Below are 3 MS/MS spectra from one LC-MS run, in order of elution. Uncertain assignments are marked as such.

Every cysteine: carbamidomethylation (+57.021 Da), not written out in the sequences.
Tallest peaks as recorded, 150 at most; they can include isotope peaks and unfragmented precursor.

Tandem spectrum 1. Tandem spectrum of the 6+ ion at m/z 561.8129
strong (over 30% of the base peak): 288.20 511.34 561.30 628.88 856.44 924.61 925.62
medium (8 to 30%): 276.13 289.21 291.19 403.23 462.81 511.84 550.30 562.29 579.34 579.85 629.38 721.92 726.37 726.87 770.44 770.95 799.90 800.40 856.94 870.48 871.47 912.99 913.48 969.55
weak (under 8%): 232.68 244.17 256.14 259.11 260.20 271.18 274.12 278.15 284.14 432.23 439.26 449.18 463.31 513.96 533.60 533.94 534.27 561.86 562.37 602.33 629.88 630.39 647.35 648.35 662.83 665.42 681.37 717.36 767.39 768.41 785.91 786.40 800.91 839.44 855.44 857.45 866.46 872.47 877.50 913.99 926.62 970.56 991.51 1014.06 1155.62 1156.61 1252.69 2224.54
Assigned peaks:
- y(2) +IR, 288.20
- y(3) +D, 403.23
- y(4) +F, 550.30
- y(9)(2+), 579.34
- y(10)(2+) +V, 628.88
- y(11)(2+) +W, 721.92
- y(12)(2+) +P, 770.44
- y(12)(3+), 513.96
- b(2) +FQ, 276.13
- b(4) +GV, 432.23
- b(14)(2+), 726.37
- b(15)(2+) +F, 799.90
- b(15)(3+), 533.60
- b(16)(2+) +L, 856.44
- b(17)(2+) +I, 912.99
- y(2)-NH3, 271.18
- b(2)-NH3, 259.11
- b(14)-H2O(2+), 717.36
- int. PW-CO, 256.14
- int. PW, 284.14
- y(2) 13C, 289.21
- b(15)(3+) 13C, 533.94
- b(15)(3+) 13C2, 534.27
- y(9)(2+) 13C, 579.85
- y(10)(2+) 13C, 629.38
- y(10)(2+) 13C2, 629.88
- b(14)(2+) 13C, 726.87
- b(15)(2+) 13C, 800.40
- b(15)(2+) 13C2, 800.91
- b(16)(2+) 13C, 856.94
- b(16)(2+) 13C2, 857.45
- b(17)(2+) 13C, 913.48
- b(17)(2+) 13C2, 913.99
Best hit: FQGVKPDVVGEGTHFLIPWVQRPIIFDIR isolated at M+2
Reliability: probable, 90%
Backbone bonds with an ion: 12 of 28 | Taxon: Nematostella vectensis | Neutral mass: 3364.834 Da (M+2 peak) | Residues the ladder does not order: F1-Q2, G3-V4, K5-H14, Q21-I25, I28-R29

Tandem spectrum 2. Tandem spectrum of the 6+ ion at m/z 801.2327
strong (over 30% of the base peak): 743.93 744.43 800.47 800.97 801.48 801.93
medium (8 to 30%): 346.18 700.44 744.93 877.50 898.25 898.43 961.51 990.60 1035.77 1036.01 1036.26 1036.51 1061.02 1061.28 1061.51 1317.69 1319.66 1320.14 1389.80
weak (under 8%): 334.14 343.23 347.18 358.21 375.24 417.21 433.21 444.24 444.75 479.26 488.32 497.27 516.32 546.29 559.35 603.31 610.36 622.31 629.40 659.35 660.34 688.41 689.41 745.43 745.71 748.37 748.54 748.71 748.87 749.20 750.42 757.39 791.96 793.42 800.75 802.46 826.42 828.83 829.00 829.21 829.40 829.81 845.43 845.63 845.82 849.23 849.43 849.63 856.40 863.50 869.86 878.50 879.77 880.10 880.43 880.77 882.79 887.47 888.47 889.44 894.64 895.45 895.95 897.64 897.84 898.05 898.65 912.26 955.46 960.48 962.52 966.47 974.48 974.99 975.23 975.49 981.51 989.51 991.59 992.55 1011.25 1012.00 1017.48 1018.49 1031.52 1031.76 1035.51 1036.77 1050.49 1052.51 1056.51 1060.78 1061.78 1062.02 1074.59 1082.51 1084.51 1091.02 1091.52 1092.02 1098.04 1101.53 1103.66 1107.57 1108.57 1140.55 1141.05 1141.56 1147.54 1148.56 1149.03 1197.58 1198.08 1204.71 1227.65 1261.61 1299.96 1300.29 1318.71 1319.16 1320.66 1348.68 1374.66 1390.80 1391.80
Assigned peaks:
- y(3) +VPK, 343.23
- y(6) +YLM, 750.42
- y(7) +H, 887.47
- y(7)(2+), 444.24
- y(17)(2+), 1017.48
- y(18)(2+) +F, 1091.02
- y(19)(2+) +V, 1140.55
- y(22)(2+) +PFI, 1319.16
- y(22)(3+), 879.77
- b(15)(2+), 895.45
- y(18)-NH3(2+), 1082.51
- y(21)-H2O(2+), 1261.61
- y(23)-NH3(2+), 1374.66
- y(7)(2+) 13C, 444.75
- y(22)(3+) 13C, 880.10
- y(22)(3+) 13C2, 880.43
- y(22)(3+) 13C3, 880.77
- y(7) 13C, 888.47
- y(18)(2+) 13C, 1091.52
- y(18)(2+) 13C2, 1092.02
- y(19)(2+) 13C, 1141.05
- y(19)(2+) 13C2, 1141.56
- y(22)(2+) 13C, 1319.66
Best hit: LMAPFTPFLTEHIYQNMKPFIVFDESEKENDSIHYLMVPK isolated at M+3
Reliability: outside chance, 30%
Close rivals: LMAPFTPFLTEHIYQN[Deamidated]MKPFIVFDESEKENDSIHYLMVPK isolated at M+2, outside chance, 20%; LMAPFTPFLTEHIYQ[Deamidated]NMKPFIVFDESEKENDSIHYLMVPK isolated at M+2, outside chance, 5%; something else, uncertain, 45%
The extra dalton could be deamidation or an isotope peak.
Neutral mass: 4801.353 Da (M+3 peak)

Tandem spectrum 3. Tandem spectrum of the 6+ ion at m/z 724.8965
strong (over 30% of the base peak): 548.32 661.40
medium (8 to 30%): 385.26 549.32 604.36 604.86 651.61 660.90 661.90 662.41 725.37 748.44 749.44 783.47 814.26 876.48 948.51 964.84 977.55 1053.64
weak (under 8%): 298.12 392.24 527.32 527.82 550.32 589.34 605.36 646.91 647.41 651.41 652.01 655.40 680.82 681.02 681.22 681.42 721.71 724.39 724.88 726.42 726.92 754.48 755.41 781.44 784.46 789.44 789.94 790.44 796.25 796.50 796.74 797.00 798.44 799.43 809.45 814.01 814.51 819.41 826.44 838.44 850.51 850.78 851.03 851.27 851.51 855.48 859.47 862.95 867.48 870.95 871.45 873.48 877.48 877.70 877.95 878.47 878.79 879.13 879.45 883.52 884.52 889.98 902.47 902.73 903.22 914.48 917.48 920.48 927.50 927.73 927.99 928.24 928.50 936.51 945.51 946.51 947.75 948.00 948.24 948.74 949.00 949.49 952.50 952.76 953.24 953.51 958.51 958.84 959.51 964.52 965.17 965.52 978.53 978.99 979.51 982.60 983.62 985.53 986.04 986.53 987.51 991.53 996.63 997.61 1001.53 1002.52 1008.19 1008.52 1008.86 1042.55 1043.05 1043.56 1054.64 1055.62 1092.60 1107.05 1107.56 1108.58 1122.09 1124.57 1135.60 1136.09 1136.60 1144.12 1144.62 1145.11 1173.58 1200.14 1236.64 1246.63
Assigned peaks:
- y(3) +IPR, 385.26
- y(4) +Y, 548.32
- y(5) +I, 661.40
- y(6) +S, 748.44
- y(7) +Q, 876.48
- y(8) +T, 977.55
- y(9) +M, 1108.58
- y(22)(3+), 878.79
- y(24)(3+) +SI, 945.51
- y(25)(3+) +G, 964.52
- y(26)(3+) +M, 1008.19
- b(7), 754.48
- b(8) +E, 883.52
- b(10) +LG, 1053.64
- b(10)(2+), 527.32
- b(12)(2+) +PG, 604.36
- b(13)(2+) +I, 660.90
- b(16)(2+) +MGS, 798.44
- b(19)(2+) +IFD, 986.04
- y(7)-NH3, 859.47
- y(15)-NH3(2+), 902.47
- y(18)-H2O(2+), 1092.60
- b(16)-H2O(2+), 789.44
- b(10)(2+) 13C, 527.82
- y(4) 13C, 549.32
- y(4) 13C2, 550.32
- b(12)(2+) 13C, 604.86
- b(12)(2+) 13C2, 605.36
- y(5) 13C, 662.41
- y(6) 13C, 749.44
- b(16)-H2O(2+) 13C, 789.94
- b(16)-H2O(2+) 13C2, 790.44
- y(7) 13C, 877.48
- y(22)(3+) 13C, 879.13
- b(8) 13C, 884.52
- y(26)(3+) 13C, 1008.52
- y(26)(3+) 13C2, 1008.86
- b(10) 13C, 1054.64
Best hit: TKKPLSVELGPGIMGSIFDGIQRPLKDINEMTQSIYIPR isolated at M+2
Reliability: probable, 85%
Close rivals: something else, outside chance, 15%
Backbone bonds with an ion: 17 of 38 | Taxon: Nematostella vectensis | Neutral mass: 4343.335 Da (M+2 peak) | Residues the ladder does not order: T1-V7, L9-G10, P11-G12, F18-D19, G20-E30, I37-R39

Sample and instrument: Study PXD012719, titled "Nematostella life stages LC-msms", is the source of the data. Organism of origin: Nematostella vectensis. Eggs dejellied with cysteine; lysis in 8 M urea/ammonium bicarbonate, DTT/iodoacetamide, trypsin digestion, C18 StageTip desalting; nanoUHPLC 180-min gradient on 50 cm PepMap C18, Q Exactive Plus, data-dependent top-15 HCD. Protease: trypsin. How were the ions fragmented? By HCD.